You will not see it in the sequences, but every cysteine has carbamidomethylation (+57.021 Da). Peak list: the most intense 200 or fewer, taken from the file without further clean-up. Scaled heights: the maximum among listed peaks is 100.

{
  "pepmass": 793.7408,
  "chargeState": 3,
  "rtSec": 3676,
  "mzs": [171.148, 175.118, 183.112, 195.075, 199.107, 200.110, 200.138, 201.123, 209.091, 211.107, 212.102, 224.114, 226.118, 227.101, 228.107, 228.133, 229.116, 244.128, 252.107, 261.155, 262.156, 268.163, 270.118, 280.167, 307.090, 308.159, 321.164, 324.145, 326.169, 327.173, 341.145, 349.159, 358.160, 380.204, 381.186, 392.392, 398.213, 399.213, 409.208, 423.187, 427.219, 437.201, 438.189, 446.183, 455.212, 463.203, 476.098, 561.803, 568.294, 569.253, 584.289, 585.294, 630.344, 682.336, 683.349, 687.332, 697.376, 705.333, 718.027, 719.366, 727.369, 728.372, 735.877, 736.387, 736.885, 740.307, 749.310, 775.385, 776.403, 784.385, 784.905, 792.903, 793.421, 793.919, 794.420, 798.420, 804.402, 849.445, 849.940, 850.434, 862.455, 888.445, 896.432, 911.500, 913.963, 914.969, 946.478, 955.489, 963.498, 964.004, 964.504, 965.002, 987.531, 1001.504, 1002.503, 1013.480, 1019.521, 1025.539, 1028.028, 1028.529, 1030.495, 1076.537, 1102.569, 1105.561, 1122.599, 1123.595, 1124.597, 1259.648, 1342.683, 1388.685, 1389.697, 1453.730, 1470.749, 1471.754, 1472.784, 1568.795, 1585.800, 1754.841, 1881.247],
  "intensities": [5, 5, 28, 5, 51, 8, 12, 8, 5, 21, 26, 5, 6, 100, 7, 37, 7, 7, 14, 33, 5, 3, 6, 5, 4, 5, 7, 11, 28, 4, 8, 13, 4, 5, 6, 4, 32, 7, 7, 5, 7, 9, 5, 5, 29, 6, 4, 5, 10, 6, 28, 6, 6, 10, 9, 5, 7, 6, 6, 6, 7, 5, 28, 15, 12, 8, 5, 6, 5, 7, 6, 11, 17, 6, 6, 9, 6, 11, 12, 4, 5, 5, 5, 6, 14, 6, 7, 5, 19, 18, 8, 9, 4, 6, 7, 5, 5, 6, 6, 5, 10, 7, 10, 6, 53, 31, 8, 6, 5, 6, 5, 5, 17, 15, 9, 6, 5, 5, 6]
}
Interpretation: INPEVEINPNHPNLTIWHNK (almost certain, 99%)
Share of listed intensity explained: 70%
Bonds covered: 15 of 19
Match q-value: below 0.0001
Species: Nitrospira moscoviensis
Measured neutral mass: 2378.201 Da
Residues the ladder does not order: I1-N2, I7-N8, P9-N10, N19-K20
Fragment assignments:
- 199.107: internal-PE-CO
- 200.110: internal-PE-CO M+1
- 200.138: a2
- 201.123: internal-EV-CO
- 209.091: internal-PE-H2O
- 211.107: b2-NH3
- 212.102: internal-NP
- 224.114: internal-NH-CO
- 227.101: internal-PE
- 228.107: internal-PE M+1
- 228.133: b2
- 229.116: internal-EV
- 244.128: y2-NH3
- 252.107: internal-NH
- 261.155: y2
- 262.156: y2 M+1
- 308.159: b3-NH3
- 324.145: internal-WH
- 326.169: internal-PEV
- 327.173: internal-PEV M+1
- 341.145: internal-NPE
- 349.159: internal-PNH
- 358.160: internal-EVE
- 380.204: y3-H2O
- 381.186: y3-NH3
- 398.213: y3
- 399.213: y3 M+1
- 437.201: b4-NH3
- 438.189: internal-WHN
- 455.212: internal-PEVE
- 463.203: internal-NPNH
- 561.803: y9^2
- 568.294: internal-PEVEI
- 584.289: y4
- 585.294: y4 M+1
- 682.336: b6
- 697.376: y5
- 718.027: y18^3
- 727.369: y12-NH3^2
- 735.877: y12^2
- 784.385: y13-NH3^2
- 798.420: y6
- 849.445: y14^2
- 849.940: y14^2 M+1
- 911.500: y7
- 913.963: y15^2
- 963.498: y16^2
- 964.004: y16^2 M+1
- 964.504: y16^2 M+2
- 965.002: y16^2 M+3
- 1025.539: y8
- 1028.028: y17^2
- 1028.529: y17^2 M+1
- 1076.537: y18^2
- 1105.561: y9-NH3
- 1122.599: y9
- 1123.595: y9 M+1
- 1124.597: y9 M+2
- 1259.648: y10
- 1453.730: y12-NH3
- 1470.749: y12
- 1471.754: y12 M+1

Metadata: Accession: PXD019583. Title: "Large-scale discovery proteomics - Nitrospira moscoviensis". Sample source (organism): Nitrospira moscoviensis. Experimental condition: run type: fraction series; strain: M-1; genome: NZ_CP011801.1; material: cells; medium: NOB mineral salts medium with nitrite; setting: membrane bioreactor, steady state; extract: soluble protein fraction, high pH reversed-phase fractionated; fraction: high pH fraction 8. The digestion used trypsin. The experiment used Q Exactive as its mass spectrometer.